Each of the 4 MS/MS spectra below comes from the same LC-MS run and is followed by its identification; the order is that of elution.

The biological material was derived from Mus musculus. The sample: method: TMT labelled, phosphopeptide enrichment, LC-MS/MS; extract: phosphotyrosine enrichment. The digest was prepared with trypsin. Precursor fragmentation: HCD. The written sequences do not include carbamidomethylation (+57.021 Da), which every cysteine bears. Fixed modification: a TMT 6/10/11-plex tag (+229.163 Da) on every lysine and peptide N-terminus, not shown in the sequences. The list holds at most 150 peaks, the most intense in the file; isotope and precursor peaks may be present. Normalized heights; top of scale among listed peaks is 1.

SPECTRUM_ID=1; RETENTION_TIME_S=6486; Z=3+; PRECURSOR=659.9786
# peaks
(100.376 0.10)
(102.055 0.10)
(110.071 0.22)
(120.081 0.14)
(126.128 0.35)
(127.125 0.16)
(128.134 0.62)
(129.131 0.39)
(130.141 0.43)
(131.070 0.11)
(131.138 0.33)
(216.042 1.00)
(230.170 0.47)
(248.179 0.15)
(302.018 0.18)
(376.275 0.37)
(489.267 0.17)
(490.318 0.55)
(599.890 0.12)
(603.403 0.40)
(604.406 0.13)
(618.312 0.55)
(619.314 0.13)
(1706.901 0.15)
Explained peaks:
376.275	y1
490.318	y2
603.403	y3
489.267	b2
618.312	b3
102.055	imm(E)
216.042	imm(Y(ph))
230.170	whole tag
126.128	tag reporter
127.125	tag reporter
128.134	tag reporter
129.131	tag reporter
130.141	tag reporter
131.138	tag reporter
604.406	y3 iso1
619.314	b3 iso1
Likeliest peptide: VCEPCY[Phospho]EQLNK [almost certain]
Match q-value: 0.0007
Measured neutral mass: 1976.914 Da

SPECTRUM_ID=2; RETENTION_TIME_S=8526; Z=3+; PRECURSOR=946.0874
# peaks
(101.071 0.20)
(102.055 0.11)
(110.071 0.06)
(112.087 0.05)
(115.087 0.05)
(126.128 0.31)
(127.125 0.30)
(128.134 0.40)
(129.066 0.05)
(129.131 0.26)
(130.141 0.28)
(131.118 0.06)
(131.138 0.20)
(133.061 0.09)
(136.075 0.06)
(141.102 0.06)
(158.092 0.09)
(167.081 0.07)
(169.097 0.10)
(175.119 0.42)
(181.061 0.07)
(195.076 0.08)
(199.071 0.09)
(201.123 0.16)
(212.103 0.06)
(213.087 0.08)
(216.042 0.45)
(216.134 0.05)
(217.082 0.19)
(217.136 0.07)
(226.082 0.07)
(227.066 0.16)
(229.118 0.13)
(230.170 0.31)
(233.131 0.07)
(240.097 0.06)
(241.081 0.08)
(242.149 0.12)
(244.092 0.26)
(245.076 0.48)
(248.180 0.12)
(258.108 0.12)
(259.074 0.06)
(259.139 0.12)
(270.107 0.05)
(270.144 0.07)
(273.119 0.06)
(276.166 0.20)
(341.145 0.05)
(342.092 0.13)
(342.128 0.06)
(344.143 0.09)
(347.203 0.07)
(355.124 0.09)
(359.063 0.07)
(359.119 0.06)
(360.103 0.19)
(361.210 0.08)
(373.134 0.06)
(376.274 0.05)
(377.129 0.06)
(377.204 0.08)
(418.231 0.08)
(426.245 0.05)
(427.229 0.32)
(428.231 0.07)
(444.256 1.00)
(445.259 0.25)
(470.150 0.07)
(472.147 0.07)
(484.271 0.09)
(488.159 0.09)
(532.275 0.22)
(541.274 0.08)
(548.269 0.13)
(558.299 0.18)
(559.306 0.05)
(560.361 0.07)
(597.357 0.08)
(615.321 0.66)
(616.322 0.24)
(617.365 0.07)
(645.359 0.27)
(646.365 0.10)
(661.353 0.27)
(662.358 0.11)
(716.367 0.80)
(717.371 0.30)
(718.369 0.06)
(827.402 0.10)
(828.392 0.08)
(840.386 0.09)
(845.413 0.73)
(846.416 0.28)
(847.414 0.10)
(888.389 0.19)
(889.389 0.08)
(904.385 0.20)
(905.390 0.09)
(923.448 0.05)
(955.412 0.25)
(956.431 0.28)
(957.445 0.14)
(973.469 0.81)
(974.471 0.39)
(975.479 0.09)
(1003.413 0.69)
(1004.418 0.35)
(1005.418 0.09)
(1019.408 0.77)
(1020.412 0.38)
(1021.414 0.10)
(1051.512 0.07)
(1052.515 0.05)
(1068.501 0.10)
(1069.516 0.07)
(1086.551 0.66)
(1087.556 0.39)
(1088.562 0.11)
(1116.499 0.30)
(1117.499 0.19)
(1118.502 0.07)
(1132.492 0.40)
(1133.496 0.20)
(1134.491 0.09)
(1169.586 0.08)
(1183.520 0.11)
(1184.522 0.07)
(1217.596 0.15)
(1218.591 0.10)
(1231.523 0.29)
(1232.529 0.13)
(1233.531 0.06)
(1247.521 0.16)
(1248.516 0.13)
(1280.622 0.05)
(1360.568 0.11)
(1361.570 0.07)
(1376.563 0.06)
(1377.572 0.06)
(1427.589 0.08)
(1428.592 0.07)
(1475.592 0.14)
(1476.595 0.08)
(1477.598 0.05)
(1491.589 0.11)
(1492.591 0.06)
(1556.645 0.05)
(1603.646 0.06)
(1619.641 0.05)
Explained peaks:
175.119	y1
276.166	y2
347.203	y3
444.256	y4
558.299	y5
615.321	y6
716.367	y7
845.413	y8
973.469	y9
1086.551	y10
361.210	b1
418.231	b2
532.275	b3
645.359	b4
888.389	b5
1003.413	b6
1116.499	b7
1231.523	b8
1360.568	b9
1475.592	b10
1603.646	b11
158.092	y1-NH3
259.139	y2-NH3
426.245	y4-H2O
427.229	y4-NH3
541.274	y5-NH3
827.402	y8-H2O
1169.586	y11-CH4SO
617.365	a4
141.102	int PA-CO
169.097	int PA
201.123	int DI-CO
212.103	int NP
217.082	int DE-CO
227.066	int DE-H2O
229.118	int DI
240.097	int QE-H2O
242.149	int LQ
244.092	int DQ
245.076	int DE
258.108	int QE
270.144	int PAT
273.119	int TGN
342.092	int DED-H2O
344.143	int DID
355.124	int EDQ-H2O
359.063	int Y[Phospho]D
360.103	int DED
373.134	int EDQ
472.147	int LY[Phospho]D
488.159	int DEDQ
101.071	imm(Q)
102.055	imm(E)
112.087	imm(R-NH3)
136.075	imm(Y)
216.042	imm(Y(ph))
230.170	whole tag
126.128	tag reporter
127.125	tag reporter
128.134	tag reporter
129.131	tag reporter
130.141	tag reporter
131.138	tag reporter
428.231	y4-NH3 iso1
445.259	y4 iso1
559.306	y5 iso1
616.322	y6 iso1
646.365	b4 iso1
717.371	y7 iso1
718.369	y7 iso2
846.416	y8 iso1
847.414	y8 iso2
889.389	b5 iso1
974.471	y9 iso1
975.479	y9 iso2
1004.418	b6 iso1
1005.418	b6 iso2
1087.556	y10 iso1
1088.562	y10 iso2
1117.499	b7 iso1
1118.502	b7 iso2
1232.529	b8 iso1
1233.531	b8 iso2
1361.570	b9 iso1
1476.595	b10 iso1
1477.598	b10 iso2
Likeliest peptide: MGNLY[Phospho]DIDEDQM[Oxidation]LQETGNPATR [highly likely]; M[Oxidation]GNLY[Phospho]DIDEDQMLQETGNPATR [less likely]
Too few site-determining ions to place the modification firmly.
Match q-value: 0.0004
Measured neutral mass: 2835.240 Da

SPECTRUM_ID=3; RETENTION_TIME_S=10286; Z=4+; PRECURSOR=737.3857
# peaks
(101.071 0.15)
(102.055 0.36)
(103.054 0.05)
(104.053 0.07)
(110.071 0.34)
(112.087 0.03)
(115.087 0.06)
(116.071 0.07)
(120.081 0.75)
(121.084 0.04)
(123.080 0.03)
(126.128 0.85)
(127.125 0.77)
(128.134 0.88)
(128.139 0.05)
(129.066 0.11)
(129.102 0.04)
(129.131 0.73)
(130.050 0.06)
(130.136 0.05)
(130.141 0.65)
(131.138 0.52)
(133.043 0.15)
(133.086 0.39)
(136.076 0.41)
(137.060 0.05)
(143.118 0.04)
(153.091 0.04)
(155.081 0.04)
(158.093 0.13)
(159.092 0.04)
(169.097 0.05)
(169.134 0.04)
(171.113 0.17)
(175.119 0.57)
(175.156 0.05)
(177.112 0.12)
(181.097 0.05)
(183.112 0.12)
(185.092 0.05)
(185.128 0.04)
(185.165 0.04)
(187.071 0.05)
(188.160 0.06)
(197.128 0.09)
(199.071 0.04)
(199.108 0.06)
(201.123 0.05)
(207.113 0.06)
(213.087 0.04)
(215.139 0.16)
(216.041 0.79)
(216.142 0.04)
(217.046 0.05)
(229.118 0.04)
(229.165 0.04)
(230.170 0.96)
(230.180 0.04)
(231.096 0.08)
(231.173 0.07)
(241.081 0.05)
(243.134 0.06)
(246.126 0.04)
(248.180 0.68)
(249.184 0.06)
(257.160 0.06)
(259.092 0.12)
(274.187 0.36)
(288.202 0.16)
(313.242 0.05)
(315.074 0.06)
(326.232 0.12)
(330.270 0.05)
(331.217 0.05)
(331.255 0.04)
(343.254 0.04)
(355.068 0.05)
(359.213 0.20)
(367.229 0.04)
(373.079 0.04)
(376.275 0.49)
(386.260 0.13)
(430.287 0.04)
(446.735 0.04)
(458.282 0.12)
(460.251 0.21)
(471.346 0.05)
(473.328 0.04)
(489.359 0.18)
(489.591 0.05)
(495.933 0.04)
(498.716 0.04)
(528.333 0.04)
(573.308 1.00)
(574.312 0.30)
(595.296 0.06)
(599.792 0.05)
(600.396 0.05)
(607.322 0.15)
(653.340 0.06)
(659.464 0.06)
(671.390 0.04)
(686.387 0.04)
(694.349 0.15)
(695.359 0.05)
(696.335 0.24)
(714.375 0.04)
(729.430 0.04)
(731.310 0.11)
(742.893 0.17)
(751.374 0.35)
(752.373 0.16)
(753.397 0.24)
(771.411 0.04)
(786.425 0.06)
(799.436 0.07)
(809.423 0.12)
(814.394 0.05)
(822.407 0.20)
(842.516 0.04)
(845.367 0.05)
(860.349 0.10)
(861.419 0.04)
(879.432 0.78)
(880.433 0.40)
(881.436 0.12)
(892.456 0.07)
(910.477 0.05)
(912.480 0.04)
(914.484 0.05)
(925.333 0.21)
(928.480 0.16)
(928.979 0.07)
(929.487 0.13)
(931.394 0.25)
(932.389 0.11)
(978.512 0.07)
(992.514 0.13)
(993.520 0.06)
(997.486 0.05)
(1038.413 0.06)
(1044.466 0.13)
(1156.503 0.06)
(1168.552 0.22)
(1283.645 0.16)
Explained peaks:
175.119	y1
274.187	y2
460.251	y4
607.322	y5
694.349	y6
751.374	y7
822.407	y8
879.432	y9
992.514	y10
359.213	b1
458.282	b2
573.308	b3
771.411	b5
742.893	b8^2+
799.436	b9^2+
928.480	b11^2+
158.093	y1-NH3
257.160	y2-NH3
861.419	y9-H2O
753.397	b5-H2O
331.217	a1
430.287	a2
600.396	int KIE
714.375	int Y[Phospho]IK
729.430	int KIEE
912.480	int PTY[Phospho]IK
102.055	imm(E)
112.087	imm(R-NH3)
120.081	imm(F)
136.076	imm(Y)
216.041	imm(Y(ph))
230.170	whole tag
126.128	tag reporter
127.125	tag reporter
128.134	tag reporter
128.139	tag reporter
129.131	tag reporter
130.136	tag reporter
130.141	tag reporter
131.138	tag reporter
121.084	imm(F) iso1
217.046	imm(Y(ph)) iso1
231.173	whole tag iso1
574.312	b3 iso1
752.373	y7 iso1
880.433	y9 iso1
881.436	y9 iso2
928.979	b11^2+ iso1
929.487	b11^2+ iso2
993.520	y10 iso1
Likeliest peptide: EVDPTY[Phospho]IKIEEVIGAGSFGEVR [almost certain]
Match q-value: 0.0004
Measured neutral mass: 2945.514 Da

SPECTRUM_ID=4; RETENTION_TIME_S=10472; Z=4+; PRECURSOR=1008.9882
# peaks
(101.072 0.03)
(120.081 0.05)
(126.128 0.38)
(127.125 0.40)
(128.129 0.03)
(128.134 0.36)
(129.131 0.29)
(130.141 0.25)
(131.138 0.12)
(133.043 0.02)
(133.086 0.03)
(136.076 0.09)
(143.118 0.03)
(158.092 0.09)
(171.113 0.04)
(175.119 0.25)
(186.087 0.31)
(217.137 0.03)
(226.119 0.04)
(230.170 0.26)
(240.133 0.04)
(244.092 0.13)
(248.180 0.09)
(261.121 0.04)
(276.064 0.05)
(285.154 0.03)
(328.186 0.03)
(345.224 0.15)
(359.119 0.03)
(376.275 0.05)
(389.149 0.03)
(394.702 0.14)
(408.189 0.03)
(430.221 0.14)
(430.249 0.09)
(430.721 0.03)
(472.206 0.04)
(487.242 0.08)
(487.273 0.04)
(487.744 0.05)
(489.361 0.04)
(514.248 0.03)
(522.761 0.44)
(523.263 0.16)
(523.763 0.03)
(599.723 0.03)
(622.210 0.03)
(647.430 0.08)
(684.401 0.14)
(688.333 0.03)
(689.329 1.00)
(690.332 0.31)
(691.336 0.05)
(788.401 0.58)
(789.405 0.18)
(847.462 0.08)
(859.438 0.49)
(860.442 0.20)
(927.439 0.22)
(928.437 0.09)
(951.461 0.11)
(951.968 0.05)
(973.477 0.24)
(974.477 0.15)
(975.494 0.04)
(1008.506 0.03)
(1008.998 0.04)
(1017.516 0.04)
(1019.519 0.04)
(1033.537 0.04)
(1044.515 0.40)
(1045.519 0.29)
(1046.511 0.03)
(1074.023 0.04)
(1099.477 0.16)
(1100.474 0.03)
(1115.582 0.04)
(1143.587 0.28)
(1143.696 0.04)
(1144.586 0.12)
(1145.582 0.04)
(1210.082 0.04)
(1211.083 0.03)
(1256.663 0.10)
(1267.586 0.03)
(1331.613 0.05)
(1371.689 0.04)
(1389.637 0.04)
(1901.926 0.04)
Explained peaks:
175.119	y1
345.224	y3
684.401	y6
927.439	y7
1099.477	y9
1901.926	y15
951.461	y15^2+
1210.082	y19^2+
1267.586	y20^2+
1331.613	y22^2+
430.249	b2
487.273	b3
689.329	b5
788.401	b6
859.438	b7
973.477	b8
1044.515	b9
1143.587	b10
1256.663	b11
1371.689	b12
158.092	y1-NH3
1115.582	a10
143.118	int VA-CO
171.113	int VA
186.087	int AN
244.092	int DGA
276.064	int DC
285.154	int VAN
328.186	int VLD
359.119	int DGAD
389.149	int DCI
133.043	imm(C(cam))
136.076	imm(Y)
230.170	whole tag
126.128	tag reporter
127.125	tag reporter
128.129	tag reporter
128.134	tag reporter
129.131	tag reporter
130.141	tag reporter
131.138	tag reporter
690.332	b5 iso1
691.336	b5 iso2
789.405	b6 iso1
860.442	b7 iso1
928.437	y7 iso1
951.968	y15^2+ iso1
974.477	b8 iso1
1045.519	b9 iso1
1100.474	y9 iso1
1144.586	b10 iso1
1145.582	b10 iso2
Likeliest peptide: AEGSDVANAVLDGADCIMLSGETAKGDY[Phospho]PLEAVR [highly likely]
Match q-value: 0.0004
Measured neutral mass: 4031.924 Da